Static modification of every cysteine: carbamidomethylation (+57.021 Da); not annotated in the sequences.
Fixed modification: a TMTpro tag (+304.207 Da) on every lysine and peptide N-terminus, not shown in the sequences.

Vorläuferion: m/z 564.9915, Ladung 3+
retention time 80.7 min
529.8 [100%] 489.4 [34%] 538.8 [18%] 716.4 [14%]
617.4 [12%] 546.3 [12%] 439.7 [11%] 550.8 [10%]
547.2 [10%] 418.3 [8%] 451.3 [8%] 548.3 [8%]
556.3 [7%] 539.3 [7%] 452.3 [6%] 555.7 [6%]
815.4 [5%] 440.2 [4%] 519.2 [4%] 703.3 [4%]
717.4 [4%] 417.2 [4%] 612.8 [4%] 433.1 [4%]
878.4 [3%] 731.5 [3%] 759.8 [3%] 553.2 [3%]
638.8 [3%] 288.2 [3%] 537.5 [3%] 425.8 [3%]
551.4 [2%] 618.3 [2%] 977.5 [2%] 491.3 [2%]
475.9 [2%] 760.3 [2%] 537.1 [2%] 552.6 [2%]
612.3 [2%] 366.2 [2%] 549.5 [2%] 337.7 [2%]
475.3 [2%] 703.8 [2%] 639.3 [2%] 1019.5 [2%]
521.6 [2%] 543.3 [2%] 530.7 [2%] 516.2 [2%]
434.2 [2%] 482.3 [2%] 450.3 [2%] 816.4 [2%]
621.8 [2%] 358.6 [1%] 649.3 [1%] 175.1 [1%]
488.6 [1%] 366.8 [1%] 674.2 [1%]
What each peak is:
288.2  y2
417.2  y3
617.4  y5
716.4  y6
815.4  y7
1019.5  y9
433.1  b1
731.5  b4
878.4  b5
439.7  b5^2+
977.5  b6
489.4  b6^2+
538.8  b7^2+
638.8  b9^2+
529.8  b7-18^2+
546.3  y4 or b2
618.3  y5 isotope
717.4  y6 isotope
816.4  y7 isotope
Peptide: QIQGFVVAEELR (very high, 99%)
Modified residues: only the fixed ones; Formula: C70[13C]7H126N18[15N]2O22; Precursor error: -0.3 ppm; Bonds covered: 8 of 11; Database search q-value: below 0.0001; From protein: N-acetyltransferase domain-containing protein (KY5_2176c, A0A291Q6Y0); Location: 81-92; Protein's organism: Streptomyces formicae; Neutral mass: 1691.953 Da; Order not fixed by the main ion series: I2-Q3, A8-E9, L11-R12

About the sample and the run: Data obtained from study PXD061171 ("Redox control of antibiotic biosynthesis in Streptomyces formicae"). Sample species: Streptomyces formicae. Sample conditions: material: whole-cell biomass; medium: SFM agar; time: 5 days growth. Proteins were proteolysed with trypsin. The fragmentation method was CID, and the measurements were made on Orbitrap Eclipse. Expect fragment mass errors of up to 0.5 m/z.